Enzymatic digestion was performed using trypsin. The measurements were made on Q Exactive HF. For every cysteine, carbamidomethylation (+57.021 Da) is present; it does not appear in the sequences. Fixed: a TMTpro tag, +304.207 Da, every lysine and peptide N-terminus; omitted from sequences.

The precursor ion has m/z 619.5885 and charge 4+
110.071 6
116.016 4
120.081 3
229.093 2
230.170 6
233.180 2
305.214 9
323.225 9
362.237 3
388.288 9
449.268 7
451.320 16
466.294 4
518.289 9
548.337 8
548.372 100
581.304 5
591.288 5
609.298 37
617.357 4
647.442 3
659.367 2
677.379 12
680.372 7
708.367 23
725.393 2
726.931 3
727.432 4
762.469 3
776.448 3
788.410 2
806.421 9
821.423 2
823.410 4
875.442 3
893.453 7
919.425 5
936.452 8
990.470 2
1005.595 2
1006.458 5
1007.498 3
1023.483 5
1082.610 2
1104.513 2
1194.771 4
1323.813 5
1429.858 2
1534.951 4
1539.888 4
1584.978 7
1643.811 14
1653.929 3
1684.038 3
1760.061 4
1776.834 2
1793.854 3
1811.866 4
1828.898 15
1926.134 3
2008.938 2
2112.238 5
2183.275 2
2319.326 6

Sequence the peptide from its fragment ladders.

The precursor's neutral mass is 2474.325 Da, given m/z 619.5885 and charge 4+.

Stepping through the y ions from the C-terminus, beginning from water plus a proton (19.018):
y1 451.320: +432.302 = K(+304.21)
y2 548.372: +97.052 = P
y3 647.442: +99.070 = V
y4 762.469: +115.027 = D
y5 1194.771: +432.302 = K(+304.21)
y6 1323.813: +129.042 = E
y8 1539.888: +216.075 = maybe D + T, or E + S; order not shown
y9 1653.929: +114.041 = N
Step from the final y ion to the whole peptide (MH+): 821.40 = a stretch that the mass alone does not identify

b series, N-terminal end first, starting from the mass of a proton (1.007):
b1 362.237: +361.230 = G with the terminal +304.21
b2 449.268: +87.031 = S
b3 609.298: +160.030 = C(+57.02)
b4 708.367: +99.069 = V
b6 936.452: +228.085 = maybe M + P, or N + N; order not shown
b7 1023.483: +87.031 = S
b ion 1828.898: +805.415 = a stretch that the mass alone does not identify
Step from the final b ion to the whole peptide (MH+ - H2O): 628.42 = a stretch that the mass alone does not identify

Given the precursor mass, the b ion at 708.367 and the y ion at 1653.929 break bonds that are 114.04 apart: N
Given the precursor mass, the b ion at 1023.483 and the y ion at 1323.813 break bonds that are 129.04 apart: E

This spectrum was matched to GSCVNNSEEKDVPK, which has a computed mass of 2474.326 Da.

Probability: 99%
Peak annotations:
451.320  y1
548.372  y2
647.442  y3
762.469  y4
1194.771  y5
1323.813  y6
726.931  y7^2
1539.888  y8
1653.929  y9
362.237  b1
449.268  b2
609.298  b3
708.367  b4
936.452  b6
1023.483  b7
1828.898  b11
591.288  b3-H2O
919.425  b6-NH3
1006.458  b7-NH3
1811.866  b11-NH3
581.304  a3
680.372  a4
229.093  int. NN
548.337  int. KD
659.367  int. EKD-H2O
677.379  int. EKD
776.448  int. EKDV
806.421  int. EEKD
305.214  cleaved tag
727.432  y7^2 isotope